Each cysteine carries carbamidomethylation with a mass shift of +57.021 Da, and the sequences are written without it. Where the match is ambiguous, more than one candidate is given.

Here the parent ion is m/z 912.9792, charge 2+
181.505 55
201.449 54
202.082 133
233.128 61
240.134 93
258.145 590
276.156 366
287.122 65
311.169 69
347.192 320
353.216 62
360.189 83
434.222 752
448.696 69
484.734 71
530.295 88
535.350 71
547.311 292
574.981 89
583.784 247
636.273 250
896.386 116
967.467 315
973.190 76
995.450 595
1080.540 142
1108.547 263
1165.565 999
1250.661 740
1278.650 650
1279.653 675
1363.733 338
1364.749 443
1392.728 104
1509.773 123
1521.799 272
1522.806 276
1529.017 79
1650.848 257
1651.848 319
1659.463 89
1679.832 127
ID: SNYDRPYVIGIISAEK [very strong]
Modifications: none
Backbone bonds with an ion: 10 of 15
Measured neutral mass: 1823.944 Da
Order not fixed by the main ion series: S1-N2, Y3-R5, P6-Y7, E15-K16
Annotation:
* 202.08 = b2
* 258.15 = y2-H2O
* 276.16 = y2
* 347.19 = y3
* 360.19 = internal-PYV
* 434.22 = y4
* 530.30 = internal-PYVIG
* 547.31 = y5
* 636.27 = b5
* 896.39 = b7
* 967.47 = a8
* 995.45 = b8
* 1080.54 = a9
* 1108.55 = b9
* 1165.57 = b10
* 1278.65 = b11
* 1279.65 = b11 M+1

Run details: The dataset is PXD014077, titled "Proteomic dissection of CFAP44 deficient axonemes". Sample origin: Leishmania mexicana MHOM/GT/2001/U1103. Sample details: strain: MHOM/GT/2001/U1103 Cas9 T7; material: flagellar skeletons (axonemes) of promastigotes; genotype: parental (Cas9 T7); extract: detergent- and salt-insoluble flagellar skeleton fraction. Digestion of the proteins employed trypsin. Run on Q Exactive, fragmented with HCD.